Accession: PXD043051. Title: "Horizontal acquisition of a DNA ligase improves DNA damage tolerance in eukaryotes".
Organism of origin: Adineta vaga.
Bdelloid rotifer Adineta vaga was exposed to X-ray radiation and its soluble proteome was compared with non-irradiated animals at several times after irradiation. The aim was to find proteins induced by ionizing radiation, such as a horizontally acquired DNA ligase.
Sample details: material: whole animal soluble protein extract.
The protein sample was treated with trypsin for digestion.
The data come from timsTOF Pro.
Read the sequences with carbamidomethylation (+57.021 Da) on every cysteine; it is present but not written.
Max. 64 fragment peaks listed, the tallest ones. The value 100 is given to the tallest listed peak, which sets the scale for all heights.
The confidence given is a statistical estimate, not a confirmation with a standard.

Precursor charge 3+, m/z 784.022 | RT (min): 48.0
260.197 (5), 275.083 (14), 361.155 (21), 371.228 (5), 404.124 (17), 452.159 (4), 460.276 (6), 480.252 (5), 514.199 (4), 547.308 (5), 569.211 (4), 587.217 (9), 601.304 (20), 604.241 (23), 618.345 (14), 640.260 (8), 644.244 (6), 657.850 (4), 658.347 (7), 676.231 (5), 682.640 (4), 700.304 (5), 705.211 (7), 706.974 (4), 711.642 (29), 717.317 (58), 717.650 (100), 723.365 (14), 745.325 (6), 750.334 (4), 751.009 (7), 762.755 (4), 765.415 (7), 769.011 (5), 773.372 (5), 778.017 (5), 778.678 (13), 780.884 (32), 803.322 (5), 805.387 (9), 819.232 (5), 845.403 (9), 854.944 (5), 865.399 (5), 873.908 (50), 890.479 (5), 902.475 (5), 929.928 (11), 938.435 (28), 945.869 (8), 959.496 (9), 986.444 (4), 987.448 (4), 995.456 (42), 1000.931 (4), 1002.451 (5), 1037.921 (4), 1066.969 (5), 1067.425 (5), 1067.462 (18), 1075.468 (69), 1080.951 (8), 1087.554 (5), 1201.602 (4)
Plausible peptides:
1. TVCNEGEDMINQGHFASAEIK (prob. 99%)
Modifications: only the fixed ones
Intensity explained: 74%
Fragment ions: 260.197 [y2] | 275.083 [int. CN] | 361.155 [b3] | 371.228 [y3-H2O] | 404.124 [int. CNE] | 460.276 [y4] | 480.252 [y9^2+] | 547.308 [y5] | 587.217 [b5-NH3] | 601.304 [y11^2+] | 604.241 [b5] | 618.345 [y6] | 657.850 [y12^2+] | 717.317 [y19^3+] | 717.650 [y19^3+ 13C] | 723.365 [y13^2+] | 750.334 [y20^3+] | 765.415 [y7] | 778.017 [p-H2O^3+] | 780.884 [y14^2+] | 845.403 [y15^2+] | 865.399 [y16-NH3^2+] | 873.908 [y16^2+] | 902.475 [y8] | 929.928 [y17-NH3^2+] | 938.435 [y17^2+] | 959.496 [y9] | 986.444 [y18-H2O^2+] | 995.456 [y18^2+] | 1075.468 [y19^2+] | 1087.554 [y10] | 1201.602 [y11]